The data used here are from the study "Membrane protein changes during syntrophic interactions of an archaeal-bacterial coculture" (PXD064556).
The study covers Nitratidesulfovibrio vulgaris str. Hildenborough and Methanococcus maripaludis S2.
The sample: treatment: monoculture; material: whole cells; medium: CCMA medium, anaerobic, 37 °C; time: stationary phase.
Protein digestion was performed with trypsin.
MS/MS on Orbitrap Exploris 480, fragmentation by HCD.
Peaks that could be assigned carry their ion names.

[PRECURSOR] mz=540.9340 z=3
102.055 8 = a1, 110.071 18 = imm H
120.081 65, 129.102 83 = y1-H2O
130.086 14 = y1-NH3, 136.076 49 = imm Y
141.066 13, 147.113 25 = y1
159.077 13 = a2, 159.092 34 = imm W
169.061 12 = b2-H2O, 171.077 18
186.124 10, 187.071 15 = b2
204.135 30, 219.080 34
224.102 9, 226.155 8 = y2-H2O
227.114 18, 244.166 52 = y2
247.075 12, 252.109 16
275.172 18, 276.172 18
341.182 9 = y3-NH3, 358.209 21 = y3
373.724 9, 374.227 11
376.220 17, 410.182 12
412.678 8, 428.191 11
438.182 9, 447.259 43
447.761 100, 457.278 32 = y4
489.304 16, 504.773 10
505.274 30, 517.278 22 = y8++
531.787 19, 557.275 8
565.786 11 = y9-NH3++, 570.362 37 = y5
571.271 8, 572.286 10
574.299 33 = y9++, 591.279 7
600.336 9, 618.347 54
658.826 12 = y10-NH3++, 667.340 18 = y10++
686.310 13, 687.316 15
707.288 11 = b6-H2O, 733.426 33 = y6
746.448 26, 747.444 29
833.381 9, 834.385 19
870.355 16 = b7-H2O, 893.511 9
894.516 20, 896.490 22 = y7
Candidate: EGTWNHYYIVNPK
Confidence: near certain
Runners-up: n/a
Modified residues: none
Molecular formula: C76H105N19O21
Calculated monoisotopic mass: 1619.7732 Da
Error: +4.3 ppm
Backbone bonds with an ion: 11 of 12
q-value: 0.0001
Measured neutral mass: 1619.780 Da
Order taken from the database: E1-G2